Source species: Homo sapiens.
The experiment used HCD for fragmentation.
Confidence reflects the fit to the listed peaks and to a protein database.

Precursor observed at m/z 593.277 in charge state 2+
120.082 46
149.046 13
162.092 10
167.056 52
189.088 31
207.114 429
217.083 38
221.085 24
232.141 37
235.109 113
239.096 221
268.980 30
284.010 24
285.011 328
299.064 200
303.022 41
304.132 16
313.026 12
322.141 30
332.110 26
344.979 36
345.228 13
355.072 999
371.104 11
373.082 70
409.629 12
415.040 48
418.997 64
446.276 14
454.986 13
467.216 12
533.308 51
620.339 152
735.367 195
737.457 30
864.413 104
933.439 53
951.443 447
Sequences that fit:
* SFSEDSSTLGR - 99%
Chemical formula: C48H76N14O21 | Theoretical neutral mass: 1184.5309 Da | Intensity explained: 45% | Protein: Phosphatase and actin regulator 4 (PHACTR4, Q8IZ21) | Residues: 451-461 | Neutral mass: 1184.539 Da | Residues whose order the peaks leave open: S1-F2, G10-R11
Fragment annotation: Imm-F (120.082), int(ST) (189.088), a2 (207.114), int(SE) (217.083), y2 (232.141), b2 (235.109), b3-H2O (304.132), b3 (322.141), int(SED) (332.110), y3 (345.228), y4 (446.276), y9-H2O++ (467.216), y5 (533.308), y6 (620.339), y7 (735.367), y8 (864.413), y9-H2O (933.439), y9 (951.443)